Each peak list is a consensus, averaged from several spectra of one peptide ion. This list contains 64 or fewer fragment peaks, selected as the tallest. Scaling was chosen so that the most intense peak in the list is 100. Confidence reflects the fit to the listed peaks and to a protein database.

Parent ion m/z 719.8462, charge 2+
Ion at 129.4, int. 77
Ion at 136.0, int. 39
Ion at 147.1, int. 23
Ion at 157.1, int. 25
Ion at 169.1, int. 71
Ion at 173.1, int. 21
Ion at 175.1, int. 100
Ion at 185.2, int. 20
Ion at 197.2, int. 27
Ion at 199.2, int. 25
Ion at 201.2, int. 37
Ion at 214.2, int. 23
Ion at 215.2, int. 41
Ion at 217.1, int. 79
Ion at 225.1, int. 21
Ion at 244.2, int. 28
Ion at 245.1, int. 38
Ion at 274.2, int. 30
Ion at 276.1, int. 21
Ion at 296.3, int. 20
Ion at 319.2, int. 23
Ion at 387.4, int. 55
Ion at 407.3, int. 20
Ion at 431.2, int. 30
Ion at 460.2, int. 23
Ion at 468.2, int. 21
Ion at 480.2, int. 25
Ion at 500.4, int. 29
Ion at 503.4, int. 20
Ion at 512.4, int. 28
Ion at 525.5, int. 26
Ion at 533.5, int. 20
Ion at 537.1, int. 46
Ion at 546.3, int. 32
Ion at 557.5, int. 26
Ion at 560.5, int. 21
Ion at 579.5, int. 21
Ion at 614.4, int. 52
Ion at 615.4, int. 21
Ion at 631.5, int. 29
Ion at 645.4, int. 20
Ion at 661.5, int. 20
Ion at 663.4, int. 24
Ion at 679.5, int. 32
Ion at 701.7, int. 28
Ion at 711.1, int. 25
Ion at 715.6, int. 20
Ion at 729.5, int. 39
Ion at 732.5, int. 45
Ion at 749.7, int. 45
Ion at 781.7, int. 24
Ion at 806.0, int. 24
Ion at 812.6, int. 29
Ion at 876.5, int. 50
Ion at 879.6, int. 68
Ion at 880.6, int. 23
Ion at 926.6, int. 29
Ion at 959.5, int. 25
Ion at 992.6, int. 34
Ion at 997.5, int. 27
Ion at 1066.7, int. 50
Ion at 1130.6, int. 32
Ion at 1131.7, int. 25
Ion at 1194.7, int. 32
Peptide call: IMGNM(ox)M(ox)DNILVR
Chance of being right: 98%
Formula: C58H103N17O19S3
Monoisotopic mass: 1437.6778 Da
Explained intensity: 32%
Bond coverage: 9 of 11
Order not fixed by the main ion series: G3-N4, L10-V11
Annotation:
157.1,y1-H2O
175.1,y1
217.1,a2
245.1,b2
274.2,a3 or y2
387.4,y3
500.4,y4
512.4,y8 2+
546.3,b5-NH3
560.5,y9-H2O 2+
614.4,y5
615.4,y5 isotope
663.4,y11 2+
711.1,p-H2O 2+
729.5,y6
876.5,y7
1194.7,y10

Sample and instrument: The sample material stems from Zea mays. The method of fragmentation was HCD. Fragment m/z values are accurate only to about 0.5.